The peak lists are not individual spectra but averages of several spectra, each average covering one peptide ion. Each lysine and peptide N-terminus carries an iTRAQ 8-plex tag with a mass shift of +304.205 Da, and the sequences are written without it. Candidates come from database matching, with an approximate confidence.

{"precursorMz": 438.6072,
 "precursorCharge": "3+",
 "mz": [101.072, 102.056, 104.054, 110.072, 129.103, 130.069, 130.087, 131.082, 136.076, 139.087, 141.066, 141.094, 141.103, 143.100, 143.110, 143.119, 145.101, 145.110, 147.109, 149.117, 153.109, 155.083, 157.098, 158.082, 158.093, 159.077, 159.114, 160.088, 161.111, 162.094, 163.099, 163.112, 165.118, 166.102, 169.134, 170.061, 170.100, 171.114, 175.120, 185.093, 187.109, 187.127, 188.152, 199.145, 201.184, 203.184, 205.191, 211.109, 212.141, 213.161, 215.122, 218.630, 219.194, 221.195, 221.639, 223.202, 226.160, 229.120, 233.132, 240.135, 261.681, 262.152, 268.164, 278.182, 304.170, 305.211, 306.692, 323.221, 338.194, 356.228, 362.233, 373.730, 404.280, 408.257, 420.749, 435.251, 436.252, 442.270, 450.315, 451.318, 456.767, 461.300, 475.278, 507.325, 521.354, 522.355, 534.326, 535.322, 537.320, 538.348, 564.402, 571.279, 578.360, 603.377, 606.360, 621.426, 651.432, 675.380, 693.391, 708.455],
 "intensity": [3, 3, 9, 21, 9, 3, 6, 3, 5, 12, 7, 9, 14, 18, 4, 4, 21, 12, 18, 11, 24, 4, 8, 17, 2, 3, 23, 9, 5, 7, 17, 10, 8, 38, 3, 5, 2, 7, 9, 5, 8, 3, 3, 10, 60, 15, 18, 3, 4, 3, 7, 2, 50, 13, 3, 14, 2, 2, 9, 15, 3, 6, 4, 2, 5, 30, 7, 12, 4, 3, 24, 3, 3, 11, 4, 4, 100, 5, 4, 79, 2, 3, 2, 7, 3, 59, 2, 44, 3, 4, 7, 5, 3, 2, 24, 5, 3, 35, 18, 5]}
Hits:
#1 MVASVAK: 99%
Monoisotopic mass: 1312.7998 Da | Share of listed intensity explained: 36% | Backbone bonds with an ion: 6 of 6 | From protein: Glutaminase 1 (glsA1, P77454) | Location: 295-301 | Organism: Escherichia coli | Order not fixed by the main ion series: none
Labelled peaks: [(104.05, "M immonium"), (226.16, "y1^2"), (261.68, "y2^2"), (305.21, "whole tag"), (408.26, "a1"), (436.25, "b1"), (451.32, "y1"), (507.33, "a2"), (522.36, "y2"), (535.32, "b2"), (578.36, "a3"), (606.36, "b3"), (621.43, "y3"), (675.38, "b4-18"), (693.39, "b4"), (708.46, "y4")]

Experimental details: organism=Escherichia coli. Which fragmentation method? HCD.